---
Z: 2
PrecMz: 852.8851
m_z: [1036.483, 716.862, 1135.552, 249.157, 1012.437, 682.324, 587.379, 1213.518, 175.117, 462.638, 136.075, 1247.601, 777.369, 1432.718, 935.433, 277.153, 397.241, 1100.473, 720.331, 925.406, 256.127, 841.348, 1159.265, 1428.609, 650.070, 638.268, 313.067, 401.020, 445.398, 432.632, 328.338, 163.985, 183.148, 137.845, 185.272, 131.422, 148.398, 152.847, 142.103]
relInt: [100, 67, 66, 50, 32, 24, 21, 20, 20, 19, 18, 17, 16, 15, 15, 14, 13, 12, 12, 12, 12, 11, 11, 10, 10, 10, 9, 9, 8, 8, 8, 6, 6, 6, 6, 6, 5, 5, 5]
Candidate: LYTNNSSQDYSAWR (fairly confident)
Mods: none; Theoretical neutral mass: 1703.7540 Da; Bond coverage: 6 of 13; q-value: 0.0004; Observed mass: 1703.756 Da
Interpreted peaks: 136.075 [immonium Y] | 175.117 [y1] | 249.157 [a2] | 277.153 [b2] | 682.324 [y5] | 925.406 [y7] | 1012.437 [y8] | 1213.518 [y10] | 1428.609 [y12]

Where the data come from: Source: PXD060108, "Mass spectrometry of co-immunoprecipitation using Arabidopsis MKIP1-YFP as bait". The sample under study is from Arabidopsis thaliana. Sample details: strain: Col-0; extract: anti-YFP co-immunoprecipitate. Digestion of the proteins employed trypsin. What were the spectra measured on? Q Exactive. Processing: isotope clusters collapsed and converted to charge 1; other peaks left as measured.